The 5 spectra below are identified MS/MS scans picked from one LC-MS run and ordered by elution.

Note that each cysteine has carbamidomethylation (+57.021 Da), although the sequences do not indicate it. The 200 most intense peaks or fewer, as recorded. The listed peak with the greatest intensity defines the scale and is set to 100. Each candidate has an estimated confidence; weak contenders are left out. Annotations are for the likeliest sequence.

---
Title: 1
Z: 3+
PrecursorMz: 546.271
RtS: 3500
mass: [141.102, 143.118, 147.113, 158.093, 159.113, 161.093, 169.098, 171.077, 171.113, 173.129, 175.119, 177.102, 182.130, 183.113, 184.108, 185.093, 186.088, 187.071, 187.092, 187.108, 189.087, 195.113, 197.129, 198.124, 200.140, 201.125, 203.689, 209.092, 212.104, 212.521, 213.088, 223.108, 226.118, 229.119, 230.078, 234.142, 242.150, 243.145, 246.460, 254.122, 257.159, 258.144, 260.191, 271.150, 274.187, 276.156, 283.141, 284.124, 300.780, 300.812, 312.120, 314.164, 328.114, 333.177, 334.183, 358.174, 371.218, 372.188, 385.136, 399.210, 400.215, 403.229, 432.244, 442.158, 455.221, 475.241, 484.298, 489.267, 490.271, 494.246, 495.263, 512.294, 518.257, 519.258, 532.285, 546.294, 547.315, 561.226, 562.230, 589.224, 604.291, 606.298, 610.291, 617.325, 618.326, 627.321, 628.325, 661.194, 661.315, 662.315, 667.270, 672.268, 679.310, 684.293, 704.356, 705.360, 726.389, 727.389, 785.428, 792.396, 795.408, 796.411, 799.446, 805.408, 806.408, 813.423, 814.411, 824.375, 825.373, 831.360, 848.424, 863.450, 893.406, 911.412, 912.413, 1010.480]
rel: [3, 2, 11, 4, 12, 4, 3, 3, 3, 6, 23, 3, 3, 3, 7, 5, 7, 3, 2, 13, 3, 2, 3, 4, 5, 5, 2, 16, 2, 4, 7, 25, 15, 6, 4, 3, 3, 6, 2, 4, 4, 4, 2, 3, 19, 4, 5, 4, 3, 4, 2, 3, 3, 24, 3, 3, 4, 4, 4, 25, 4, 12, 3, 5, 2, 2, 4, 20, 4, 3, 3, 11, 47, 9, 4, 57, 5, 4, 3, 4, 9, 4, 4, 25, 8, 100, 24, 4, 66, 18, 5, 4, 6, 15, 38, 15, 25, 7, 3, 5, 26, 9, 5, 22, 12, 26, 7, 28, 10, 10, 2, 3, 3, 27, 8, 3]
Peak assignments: [(147.113, "y1 +K"), (276.156, "y2 +E"), (333.177, "y3 +G"), (432.244, "y4 +V"), (489.267, "y5 +G"), (604.291, "y6 +D"), (661.315, "y7 +G"), (824.375, "y8 +Y"), (911.412, "y9 +S"), (1010.480, "y10 +V"), (271.150, "b2 +RN"), (399.210, "b3 +Q"), (512.294, "b4 +L"), (627.321, "b5 +D"), (314.164, "b5^2"), (726.389, "b6 +V"), (813.423, "b7 +S"), (258.144, "y2-H2O"), (893.406, "y9-H2O"), (254.122, "b2-NH3"), (495.263, "b4-NH3"), (610.291, "b5-NH3"), (795.408, "b7-H2O"), (371.218, "a3"), (484.298, "a4"), (785.428, "a7"), (159.113, "int(VS-CO)"), (169.098, "int(VS-H2O)"), (187.071, "int(GE)"), (187.108, "int(VS)"), (201.125, "int(LD-CO)"), (229.119, "int(LD)"), (230.078, "int(GDG)"), (242.150, "int(QL)"), (334.183, "y3+i"), (400.215, "b3+i"), (490.271, "y5+i"), (628.325, "b5+i"), (662.315, "y7+i"), (727.389, "b6+i"), (796.411, "b7-H2O+i"), (825.373, "y8+i"), (912.413, "y9+i")]
What it could be:
1. RNQLDVSYGDGVGEK	99%
Modified residues: none
Matched intensity: 50%
Bond coverage: 13 of 14

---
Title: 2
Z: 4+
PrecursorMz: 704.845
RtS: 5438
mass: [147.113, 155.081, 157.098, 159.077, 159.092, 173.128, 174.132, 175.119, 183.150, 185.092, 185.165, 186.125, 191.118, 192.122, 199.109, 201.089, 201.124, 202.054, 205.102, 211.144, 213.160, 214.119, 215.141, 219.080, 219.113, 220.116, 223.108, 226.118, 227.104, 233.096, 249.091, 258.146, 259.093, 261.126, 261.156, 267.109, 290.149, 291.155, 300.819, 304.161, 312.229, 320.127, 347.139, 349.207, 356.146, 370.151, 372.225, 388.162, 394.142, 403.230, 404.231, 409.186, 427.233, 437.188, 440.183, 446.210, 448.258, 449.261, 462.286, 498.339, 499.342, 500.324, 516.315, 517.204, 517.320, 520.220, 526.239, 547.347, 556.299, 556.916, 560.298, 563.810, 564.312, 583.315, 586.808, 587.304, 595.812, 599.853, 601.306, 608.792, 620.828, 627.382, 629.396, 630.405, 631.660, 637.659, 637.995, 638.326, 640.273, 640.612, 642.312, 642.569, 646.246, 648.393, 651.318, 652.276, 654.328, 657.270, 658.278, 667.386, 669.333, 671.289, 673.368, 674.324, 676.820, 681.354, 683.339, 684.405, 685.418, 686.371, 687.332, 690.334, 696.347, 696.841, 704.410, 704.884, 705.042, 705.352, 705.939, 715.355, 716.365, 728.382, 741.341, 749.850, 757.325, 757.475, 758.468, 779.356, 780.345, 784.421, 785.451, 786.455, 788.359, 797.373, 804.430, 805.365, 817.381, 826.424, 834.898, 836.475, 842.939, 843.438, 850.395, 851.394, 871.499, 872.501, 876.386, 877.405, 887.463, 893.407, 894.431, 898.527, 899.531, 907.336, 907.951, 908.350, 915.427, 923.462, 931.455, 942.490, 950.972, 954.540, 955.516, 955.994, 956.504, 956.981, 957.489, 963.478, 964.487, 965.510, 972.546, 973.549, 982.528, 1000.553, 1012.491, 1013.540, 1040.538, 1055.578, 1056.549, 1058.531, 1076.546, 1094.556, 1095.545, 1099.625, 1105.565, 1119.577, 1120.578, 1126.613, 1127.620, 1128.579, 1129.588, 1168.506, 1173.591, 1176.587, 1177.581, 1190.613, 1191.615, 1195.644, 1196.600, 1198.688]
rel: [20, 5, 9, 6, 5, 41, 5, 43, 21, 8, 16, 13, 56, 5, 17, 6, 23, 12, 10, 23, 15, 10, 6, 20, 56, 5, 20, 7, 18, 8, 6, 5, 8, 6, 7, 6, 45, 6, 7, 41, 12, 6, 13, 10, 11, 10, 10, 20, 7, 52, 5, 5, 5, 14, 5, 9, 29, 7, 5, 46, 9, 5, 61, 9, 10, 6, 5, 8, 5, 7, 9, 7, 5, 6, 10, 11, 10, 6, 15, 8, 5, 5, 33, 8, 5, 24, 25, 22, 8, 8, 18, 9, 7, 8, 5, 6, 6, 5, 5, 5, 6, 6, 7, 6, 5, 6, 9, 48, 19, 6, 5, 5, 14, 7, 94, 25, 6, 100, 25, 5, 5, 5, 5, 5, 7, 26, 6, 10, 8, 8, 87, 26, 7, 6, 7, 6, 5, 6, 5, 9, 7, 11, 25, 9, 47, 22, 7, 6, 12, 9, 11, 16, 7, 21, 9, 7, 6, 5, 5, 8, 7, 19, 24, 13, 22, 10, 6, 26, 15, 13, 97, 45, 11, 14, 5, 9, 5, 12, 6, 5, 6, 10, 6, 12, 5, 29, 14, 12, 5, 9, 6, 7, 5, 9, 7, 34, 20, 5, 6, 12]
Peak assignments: [(175.119, "y1 +R"), (498.339, "y4 +PLI"), (627.382, "y5 +E"), (684.405, "y6 +G"), (785.451, "y7 +T"), (898.527, "y8 +I"), (1128.579, "y10 +DD"), (955.516, "y17^2"), (388.162, "b3 +SYH"), (517.204, "b4 +E"), (646.246, "b5 +E"), (640.273, "b16^3"), (667.386, "y6-NH3"), (233.096, "b2-H2O"), (370.151, "b3-H2O"), (671.289, "b11-NH3^2"), (893.407, "b15-H2O^2"), (223.108, "a2"), (499.342, "y4+i"), (640.612, "b16^3+i"), (786.455, "y7+i"), (899.531, "y8+i"), (1129.588, "y10+i")]
What it could be:
1. SYHEEFNPPKEAMKDDITGEPLIR	90%
Modified residues: none
Matched intensity: 15%
Bond coverage: 11 of 23

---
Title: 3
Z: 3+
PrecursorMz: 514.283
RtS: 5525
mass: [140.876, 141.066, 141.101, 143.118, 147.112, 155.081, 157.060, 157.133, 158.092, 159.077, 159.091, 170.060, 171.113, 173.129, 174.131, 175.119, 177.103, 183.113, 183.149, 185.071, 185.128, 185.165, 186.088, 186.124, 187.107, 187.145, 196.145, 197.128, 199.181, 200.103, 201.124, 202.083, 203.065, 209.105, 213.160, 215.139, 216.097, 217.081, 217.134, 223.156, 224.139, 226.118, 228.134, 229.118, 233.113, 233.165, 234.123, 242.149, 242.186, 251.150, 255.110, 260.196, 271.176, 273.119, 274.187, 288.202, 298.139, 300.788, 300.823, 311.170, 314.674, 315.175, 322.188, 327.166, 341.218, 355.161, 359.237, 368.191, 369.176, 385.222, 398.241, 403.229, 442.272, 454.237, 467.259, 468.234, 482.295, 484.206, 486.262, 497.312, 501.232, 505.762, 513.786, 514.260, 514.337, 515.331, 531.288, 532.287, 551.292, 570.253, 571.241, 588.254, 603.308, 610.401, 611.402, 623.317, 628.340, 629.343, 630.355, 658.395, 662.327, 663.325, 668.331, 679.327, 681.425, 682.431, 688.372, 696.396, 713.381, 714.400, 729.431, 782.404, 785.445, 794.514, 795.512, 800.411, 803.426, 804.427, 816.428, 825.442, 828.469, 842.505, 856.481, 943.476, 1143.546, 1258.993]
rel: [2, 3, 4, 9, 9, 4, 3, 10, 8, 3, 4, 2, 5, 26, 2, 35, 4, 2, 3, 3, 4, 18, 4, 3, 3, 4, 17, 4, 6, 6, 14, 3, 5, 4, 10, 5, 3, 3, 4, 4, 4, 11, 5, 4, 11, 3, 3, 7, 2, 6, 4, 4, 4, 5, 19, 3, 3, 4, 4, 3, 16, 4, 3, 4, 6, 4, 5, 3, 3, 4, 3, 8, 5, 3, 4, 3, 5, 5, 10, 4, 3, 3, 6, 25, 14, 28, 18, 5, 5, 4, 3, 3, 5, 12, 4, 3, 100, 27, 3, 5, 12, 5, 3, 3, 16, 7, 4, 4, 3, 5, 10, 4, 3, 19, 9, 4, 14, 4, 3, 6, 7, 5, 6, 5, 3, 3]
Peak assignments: [(175.119, "y1 +R"), (274.187, "y2 +V"), (403.229, "y3 +E"), (531.288, "y4 +Q"), (628.340, "y5 +P"), (314.674, "y5^2"), (943.476, "y8 +DSL"), (213.160, "b2 +VI"), (341.218, "b3 +Q"), (398.241, "b4 +G"), (713.381, "b7 +SLD"), (800.411, "b8 +S"), (158.092, "y1-NH3"), (385.222, "y3-H2O"), (467.259, "b5-H2O"), (782.404, "b8-H2O"), (185.165, "a2"), (255.110, "int(QGS-H2O)"), (273.119, "int(QGS)"), (355.161, "int(PQE)"), (315.175, "y5^2+i"), (532.287, "y4+i"), (629.343, "y5+i")]
What it could be:
1. VIQGSLDSLPQEVR	99%
Modified residues: none
Matched intensity: 34%
Bond coverage: 11 of 13

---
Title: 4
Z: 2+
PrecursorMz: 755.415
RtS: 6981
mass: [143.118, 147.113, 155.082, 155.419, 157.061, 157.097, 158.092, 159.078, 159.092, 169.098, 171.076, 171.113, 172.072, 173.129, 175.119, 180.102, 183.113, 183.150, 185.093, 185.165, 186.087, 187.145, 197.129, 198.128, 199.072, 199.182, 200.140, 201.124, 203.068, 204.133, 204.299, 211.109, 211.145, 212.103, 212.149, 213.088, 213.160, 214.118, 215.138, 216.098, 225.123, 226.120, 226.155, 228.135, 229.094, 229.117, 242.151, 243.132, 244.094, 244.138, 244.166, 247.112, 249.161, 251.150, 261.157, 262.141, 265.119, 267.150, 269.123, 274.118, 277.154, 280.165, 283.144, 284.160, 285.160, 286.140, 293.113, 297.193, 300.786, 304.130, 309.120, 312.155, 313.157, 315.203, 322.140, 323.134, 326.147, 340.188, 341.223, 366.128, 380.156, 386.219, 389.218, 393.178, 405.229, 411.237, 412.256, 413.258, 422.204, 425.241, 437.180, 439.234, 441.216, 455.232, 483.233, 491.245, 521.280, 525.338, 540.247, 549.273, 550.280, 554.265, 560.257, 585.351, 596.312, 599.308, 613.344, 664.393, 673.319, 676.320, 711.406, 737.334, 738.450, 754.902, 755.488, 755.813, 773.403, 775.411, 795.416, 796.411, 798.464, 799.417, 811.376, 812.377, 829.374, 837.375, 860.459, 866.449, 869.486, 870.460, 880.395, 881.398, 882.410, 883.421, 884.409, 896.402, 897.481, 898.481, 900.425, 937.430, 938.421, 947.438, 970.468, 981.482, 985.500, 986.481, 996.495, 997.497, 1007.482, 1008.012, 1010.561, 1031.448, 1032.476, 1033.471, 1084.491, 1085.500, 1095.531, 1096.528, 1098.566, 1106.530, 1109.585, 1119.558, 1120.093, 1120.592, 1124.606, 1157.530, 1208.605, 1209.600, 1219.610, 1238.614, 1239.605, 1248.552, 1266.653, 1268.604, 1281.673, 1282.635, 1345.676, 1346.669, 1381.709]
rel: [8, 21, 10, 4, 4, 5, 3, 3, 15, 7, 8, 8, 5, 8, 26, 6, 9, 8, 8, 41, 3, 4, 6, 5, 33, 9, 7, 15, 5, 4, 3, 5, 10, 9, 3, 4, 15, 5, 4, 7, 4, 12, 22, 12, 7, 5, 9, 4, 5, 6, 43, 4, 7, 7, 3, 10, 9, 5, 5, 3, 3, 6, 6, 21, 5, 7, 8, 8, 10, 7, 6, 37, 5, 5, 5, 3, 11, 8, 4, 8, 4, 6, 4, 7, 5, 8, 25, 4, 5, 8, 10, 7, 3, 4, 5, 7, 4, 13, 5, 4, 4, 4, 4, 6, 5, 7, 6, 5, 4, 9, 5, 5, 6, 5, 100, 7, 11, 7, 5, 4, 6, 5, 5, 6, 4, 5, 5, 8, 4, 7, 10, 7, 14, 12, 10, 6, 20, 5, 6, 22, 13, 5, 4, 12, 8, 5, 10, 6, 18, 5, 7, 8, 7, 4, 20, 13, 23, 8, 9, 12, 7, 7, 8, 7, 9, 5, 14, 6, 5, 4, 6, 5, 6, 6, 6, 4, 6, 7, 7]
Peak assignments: [(147.113, "y1 +K"), (244.166, "y2 +P"), (315.203, "y3 +A"), (412.256, "y4 +P"), (525.338, "y5 +I"), (711.406, "y7 +AD"), (897.481, "y8 +W"), (1010.561, "y9 +I"), (1124.606, "y10 +N"), (1381.709, "y12 +AW"), (200.140, "b2 +KA"), (386.219, "b3 +W"), (613.344, "b5 +NI"), (799.417, "b6 +W"), (870.460, "b7 +A"), (985.500, "b8 +D"), (1098.566, "b9 +I"), (1266.653, "b11 +PA"), (226.155, "y2-H2O"), (297.193, "y3-H2O"), (183.113, "b2-NH3"), (483.233, "b4-NH3"), (596.312, "b5-NH3"), (1346.669, "b12-NH3"), (585.351, "a5"), (159.092, "imm W"), (413.258, "y4+i"), (898.481, "y8+i")]
What it could be:
1. KAWNIWADIPAPK	99%
Modified residues: none
Matched intensity: 19%
Bond coverage: 12 of 12

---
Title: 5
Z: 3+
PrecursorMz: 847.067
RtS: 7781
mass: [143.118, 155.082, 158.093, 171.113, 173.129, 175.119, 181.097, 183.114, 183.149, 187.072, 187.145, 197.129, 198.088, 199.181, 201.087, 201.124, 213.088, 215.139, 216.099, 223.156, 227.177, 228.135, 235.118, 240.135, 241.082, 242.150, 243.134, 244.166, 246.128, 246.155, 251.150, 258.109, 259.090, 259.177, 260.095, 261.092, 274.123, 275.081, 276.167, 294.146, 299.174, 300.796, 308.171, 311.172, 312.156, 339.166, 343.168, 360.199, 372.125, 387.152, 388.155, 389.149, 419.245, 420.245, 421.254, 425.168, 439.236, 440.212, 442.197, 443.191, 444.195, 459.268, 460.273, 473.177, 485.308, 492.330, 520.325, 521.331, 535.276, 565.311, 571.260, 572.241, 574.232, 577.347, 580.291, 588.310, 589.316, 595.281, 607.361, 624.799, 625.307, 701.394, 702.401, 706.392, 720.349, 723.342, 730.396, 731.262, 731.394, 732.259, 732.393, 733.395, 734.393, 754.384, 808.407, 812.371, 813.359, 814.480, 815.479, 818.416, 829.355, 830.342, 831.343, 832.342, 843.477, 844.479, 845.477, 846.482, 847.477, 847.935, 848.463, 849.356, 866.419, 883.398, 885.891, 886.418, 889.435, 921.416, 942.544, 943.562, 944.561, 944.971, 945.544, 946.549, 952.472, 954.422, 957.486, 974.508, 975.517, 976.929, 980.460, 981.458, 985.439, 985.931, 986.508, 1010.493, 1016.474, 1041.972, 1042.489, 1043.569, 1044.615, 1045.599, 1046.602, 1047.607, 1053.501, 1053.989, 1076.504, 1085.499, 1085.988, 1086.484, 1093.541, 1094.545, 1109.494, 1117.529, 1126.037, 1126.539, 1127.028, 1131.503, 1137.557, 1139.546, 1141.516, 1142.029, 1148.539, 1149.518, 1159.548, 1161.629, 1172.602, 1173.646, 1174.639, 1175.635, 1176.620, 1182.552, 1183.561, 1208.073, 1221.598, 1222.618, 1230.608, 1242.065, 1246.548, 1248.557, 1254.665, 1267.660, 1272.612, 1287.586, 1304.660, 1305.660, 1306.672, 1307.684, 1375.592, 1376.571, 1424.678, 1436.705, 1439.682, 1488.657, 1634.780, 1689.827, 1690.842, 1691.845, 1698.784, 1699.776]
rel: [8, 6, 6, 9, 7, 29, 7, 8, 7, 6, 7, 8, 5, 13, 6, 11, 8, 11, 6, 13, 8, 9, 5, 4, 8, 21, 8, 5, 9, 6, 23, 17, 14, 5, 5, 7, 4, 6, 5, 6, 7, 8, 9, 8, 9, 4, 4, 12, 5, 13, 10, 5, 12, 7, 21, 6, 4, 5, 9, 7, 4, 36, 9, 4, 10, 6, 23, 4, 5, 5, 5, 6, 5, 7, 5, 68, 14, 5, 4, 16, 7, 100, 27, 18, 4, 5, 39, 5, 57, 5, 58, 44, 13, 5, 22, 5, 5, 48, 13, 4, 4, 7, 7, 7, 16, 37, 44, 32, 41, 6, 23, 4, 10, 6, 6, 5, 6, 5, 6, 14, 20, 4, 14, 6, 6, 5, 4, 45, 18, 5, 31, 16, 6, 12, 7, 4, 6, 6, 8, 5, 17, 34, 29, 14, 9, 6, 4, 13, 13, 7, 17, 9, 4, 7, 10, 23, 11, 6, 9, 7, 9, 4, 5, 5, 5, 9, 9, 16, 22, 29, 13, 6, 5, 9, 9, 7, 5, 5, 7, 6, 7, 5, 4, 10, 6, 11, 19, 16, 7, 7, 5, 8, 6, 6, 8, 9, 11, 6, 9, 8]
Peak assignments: [(175.119, "y1 +R"), (276.167, "y2 +T"), (607.361, "y5 +FAL"), (754.384, "y6 +M[Oxidation]"), (1016.474, "y8 +FD"), (1131.503, "y9 +D"), (1246.548, "y10 +D"), (1375.592, "y11 +E"), (1488.657, "y12 +L"), (813.359, "y13^2 +H"), (985.439, "y17^2"), (1041.972, "y18^2 +L"), (1085.499, "y19^2 +S"), (1149.518, "y20^2 +Q"), (242.150, "b3 +AGL"), (158.093, "y1-NH3"), (1182.552, "y10-CH4SO"), (1424.678, "y12-CH4SO"), (976.929, "y17-NH3^2"), (1053.501, "y19-CH4SO^2"), (1076.504, "y19-H2O^2"), (1117.529, "y20-CH4SO^2"), (439.236, "b5-H2O"), (440.212, "b5-NH3"), (1183.561, "y10-CH4SO+i")]
What it could be:
1. AGLQSLEASGHLEDDFDM[Oxidation]FALTR	90%
Modified residues: oxidation on M18
Matched intensity: 8%
Bond coverage: 14 of 22
Looks chimeric with: HLGIVGECNIQFALHPTSM[Oxidation]EYCIIEVNAR/4 at m/z 847.66, with y2 246.155, b2 251.150, b3 308.171, y3 360.199, b4 421.254, y4 459.268, b5 520.325, b6 577.347, y5 588.310, y6 701.394, b7 706.392, y7 814.480, b8 866.419, y8 974.508, b9 980.460, y14 1698.784

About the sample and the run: The analysed material came from Rattus norvegicus. Recorded for this sample: strain: Sprague-Dawley; material: liver; treatment: disulfiram; dose: 100 mg/kg body weight; medium: standard diet; time: 12 weeks. Protease: trypsin. These are HCD spectra acquired on Q Exactive.